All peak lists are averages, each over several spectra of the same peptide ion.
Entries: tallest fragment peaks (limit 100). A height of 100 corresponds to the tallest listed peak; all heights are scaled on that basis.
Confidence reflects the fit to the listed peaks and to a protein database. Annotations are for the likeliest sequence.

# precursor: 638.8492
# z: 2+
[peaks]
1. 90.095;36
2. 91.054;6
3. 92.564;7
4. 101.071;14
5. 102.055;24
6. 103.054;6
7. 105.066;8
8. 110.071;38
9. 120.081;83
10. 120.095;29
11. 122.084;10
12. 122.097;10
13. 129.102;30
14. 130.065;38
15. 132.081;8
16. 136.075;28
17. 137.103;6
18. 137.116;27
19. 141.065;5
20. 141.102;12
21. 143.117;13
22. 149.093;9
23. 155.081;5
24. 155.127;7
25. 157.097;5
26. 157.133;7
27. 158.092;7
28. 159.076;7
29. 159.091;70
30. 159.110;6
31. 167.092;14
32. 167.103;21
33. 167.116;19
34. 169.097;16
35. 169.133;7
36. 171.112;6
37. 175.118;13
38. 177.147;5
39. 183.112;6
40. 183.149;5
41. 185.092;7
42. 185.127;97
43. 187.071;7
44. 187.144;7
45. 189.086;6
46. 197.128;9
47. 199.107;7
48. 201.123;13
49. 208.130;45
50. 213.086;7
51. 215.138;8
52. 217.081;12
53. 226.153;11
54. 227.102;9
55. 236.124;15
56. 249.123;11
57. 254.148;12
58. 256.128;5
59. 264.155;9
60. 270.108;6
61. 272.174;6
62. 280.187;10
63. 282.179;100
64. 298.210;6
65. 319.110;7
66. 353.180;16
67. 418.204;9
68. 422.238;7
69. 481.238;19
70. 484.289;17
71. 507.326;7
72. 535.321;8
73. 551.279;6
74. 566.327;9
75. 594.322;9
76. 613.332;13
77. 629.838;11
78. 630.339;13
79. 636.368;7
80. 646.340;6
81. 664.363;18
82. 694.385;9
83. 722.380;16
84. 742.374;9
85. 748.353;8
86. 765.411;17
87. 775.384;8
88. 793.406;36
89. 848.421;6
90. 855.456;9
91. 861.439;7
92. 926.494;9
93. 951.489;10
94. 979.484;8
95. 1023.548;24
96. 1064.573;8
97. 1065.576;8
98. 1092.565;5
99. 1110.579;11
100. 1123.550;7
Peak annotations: y1+ 185.127 | y2+ 298.210 | y3+ 484.289 | y4+ 613.332 | y5+ 742.374 | y6+ 855.456 | y7+ 926.494 | y8+ 1023.548 | y9+ 1110.579 | b2+ 254.148 | b4+ 422.238 | b5+ 535.321 | b6+ 664.363 | b7+ 793.406 | b8+ 979.484 | b9+ 1092.565 | y1-H2O+ 167.116 | b8-H2O++ 481.238 | a2+ 226.153 | a5+ 507.326 | a6+ 636.368 | a7+ 765.411 | a8+ 951.489 | a9+ 1064.573 | parent-H2O++ 629.838 | parent-NH3++ 630.339 | int. SPA 256.128 | int. PAI 282.179 | immonium E 102.055 | immonium W 159.091 | a9+ isotope 1065.576
Proposed peptide: R[Label:13C(6)15N(4)]SPAIEEWLR[Label:13C(6)15N(4)]
Reliability: near certain
Formula: C44[13C]12H89N9[15N]8O16; Theoretical neutral mass: 1275.6839 Da; Intensity explained: 41%; Bond coverage: 9 of 9; Protein: Glutaredoxin 2 (grxB, P0AC59); Protein positions: 82-91; Taxon: Escherichia coli

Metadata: Derived from Escherichia coli. Acquired with HCD fragmentation.